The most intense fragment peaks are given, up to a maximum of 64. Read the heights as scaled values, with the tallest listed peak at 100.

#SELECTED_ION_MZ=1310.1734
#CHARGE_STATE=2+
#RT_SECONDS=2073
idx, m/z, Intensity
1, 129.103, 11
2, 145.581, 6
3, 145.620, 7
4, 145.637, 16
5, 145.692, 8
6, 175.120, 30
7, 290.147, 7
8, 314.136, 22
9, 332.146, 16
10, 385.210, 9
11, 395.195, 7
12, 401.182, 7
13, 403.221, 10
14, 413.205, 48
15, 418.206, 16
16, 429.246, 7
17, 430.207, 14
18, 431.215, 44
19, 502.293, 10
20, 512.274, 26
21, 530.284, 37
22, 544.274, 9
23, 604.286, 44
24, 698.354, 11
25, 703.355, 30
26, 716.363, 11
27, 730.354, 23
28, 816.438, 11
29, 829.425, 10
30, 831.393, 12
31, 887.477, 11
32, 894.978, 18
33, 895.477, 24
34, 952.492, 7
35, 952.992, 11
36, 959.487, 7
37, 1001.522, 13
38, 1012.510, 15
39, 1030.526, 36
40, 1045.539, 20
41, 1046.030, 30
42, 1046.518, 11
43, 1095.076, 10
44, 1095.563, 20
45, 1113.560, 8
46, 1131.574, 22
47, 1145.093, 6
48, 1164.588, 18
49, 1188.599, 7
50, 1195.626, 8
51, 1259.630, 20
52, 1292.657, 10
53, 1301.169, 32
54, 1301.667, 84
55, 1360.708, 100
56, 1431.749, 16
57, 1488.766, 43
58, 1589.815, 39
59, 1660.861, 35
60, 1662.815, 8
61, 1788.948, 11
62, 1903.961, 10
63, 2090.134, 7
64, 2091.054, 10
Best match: ETTVVWDKATGAPVYNAIVWQDR
Probability: 99%
Lower-ranked matches: none found
Modifications: none
Calculated monoisotopic mass: 2618.3129 Da
Precursor error: +7.4 ppm
Bond coverage: 19 of 22
Source protein: Glycerol kinase (glpK, Q726H4)
Protein positions: 83-105
Residues whose order the peaks leave open: E1-T3, P13-V14
Labelled peaks: y1 at 175.120 | y2 at 290.147 | b3-H2O at 314.136 | b3 at 332.146 | y3-NH3 at 401.182 | a4 at 403.221 | b4-H2O at 413.205 | y3 at 418.206 | internal-WDK at 430.207 | b4 at 431.215 | a5 at 502.293 | b5-H2O at 512.274 | b5 at 530.284 | y4 at 604.286 | b6-H2O at 698.354 | y5 at 703.355 | b6 at 716.363 | y6 at 816.438 | b7 at 831.393 | y7 at 887.477 | y16^2 at 894.978 | y16^2 M+1 at 895.477 | y17^2 at 952.492 | y17^2 M+1 at 952.992 | b8 at 959.487 | y8 at 1001.522 | b9-H2O at 1012.510 | b9 at 1030.526 | y18^2 at 1045.539 | y19^2 at 1095.076 | b10-H2O at 1113.560 | b10 at 1131.574 | y9 at 1164.588 | b11 at 1188.599 | b12 at 1259.630 | parent-H2O^2 at 1301.169 | parent-NH3^2 at 1301.667 | y11 at 1360.708 | y12 at 1431.749 | y13 at 1488.766 | y14 at 1589.815 | y15 at 1660.861 | y16 at 1788.948 | y17 at 1903.961

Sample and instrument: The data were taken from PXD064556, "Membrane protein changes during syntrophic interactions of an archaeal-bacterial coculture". Species listed for the study: Nitratidesulfovibrio vulgaris str. Hildenborough and Methanococcus maripaludis S2. Sample conditions: material: whole cells; medium: CCMA medium, anaerobic, 37 °C; time: stationary phase. Protein cleavage by trypsin. Mass spectrometer: Orbitrap Exploris 480. Fragmentation method: HCD.